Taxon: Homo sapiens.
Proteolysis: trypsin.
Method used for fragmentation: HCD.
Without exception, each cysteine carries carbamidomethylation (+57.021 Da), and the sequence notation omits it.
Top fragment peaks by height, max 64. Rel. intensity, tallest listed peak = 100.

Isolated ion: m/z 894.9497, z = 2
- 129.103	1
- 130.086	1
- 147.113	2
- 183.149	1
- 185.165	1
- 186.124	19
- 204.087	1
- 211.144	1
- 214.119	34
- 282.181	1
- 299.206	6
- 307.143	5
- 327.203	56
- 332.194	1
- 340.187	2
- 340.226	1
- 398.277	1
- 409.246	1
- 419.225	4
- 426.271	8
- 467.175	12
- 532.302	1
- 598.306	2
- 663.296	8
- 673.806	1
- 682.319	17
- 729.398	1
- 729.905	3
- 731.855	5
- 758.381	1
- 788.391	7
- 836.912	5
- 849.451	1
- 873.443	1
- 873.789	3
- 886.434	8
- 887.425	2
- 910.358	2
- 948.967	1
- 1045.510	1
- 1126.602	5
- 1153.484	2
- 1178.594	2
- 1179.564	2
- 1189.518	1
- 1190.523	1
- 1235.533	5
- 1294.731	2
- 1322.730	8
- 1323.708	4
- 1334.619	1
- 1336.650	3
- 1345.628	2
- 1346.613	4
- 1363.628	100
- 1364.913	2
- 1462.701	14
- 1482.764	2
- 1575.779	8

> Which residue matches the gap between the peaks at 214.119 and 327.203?
The residue matching the gap of 113.084 is leucine or isoleucine (L/I), residue mass 113.084.

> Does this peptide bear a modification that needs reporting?
None to report.

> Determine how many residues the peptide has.
Its length is 15 residues.

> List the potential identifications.
NVLVPLSRSCPVCCK
Probability: 99%

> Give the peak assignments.
* 129.103 = y1-H2O
* 130.086 = y1-NH3
* 147.113 = y1
* 183.149 = int PL-CO
* 186.124 = a2
* 211.144 = int PL
* 214.119 = b2
* 299.206 = a3
* 307.143 = y2
* 327.203 = b3
* 398.277 = a4
* 409.246 = b4-NH3
* 426.271 = b4
* 467.175 = y3
* 663.296 = y5
* 673.806 = y11-NH3 2+
* 682.319 = y11 2+
* 731.855 = y12 2+
* 788.391 = y13 2+
* 886.434 = precursor-NH3 2+
* 910.358 = y7
* 1126.602 = b10
* 1153.484 = y9
* 1294.731 = a12
* 1322.730 = b12
* 1345.628 = y11-H2O
* 1346.613 = y11-NH3
* 1363.628 = y11
* 1462.701 = y12
* 1482.764 = b13
* 1575.779 = y13

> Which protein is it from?
Zinc finger protein 800 (ZNF800, Q2TB10), residues 280 to 294.

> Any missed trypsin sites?
1, after R8.

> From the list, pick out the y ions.
y1, y2, y3, y5, y7, y9, y11, y12 and y13.

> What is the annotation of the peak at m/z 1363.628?
The identity of the m/z 1363.628 peak is y11: the last 11 residues (PLSRSCPVCCK), charge 1+.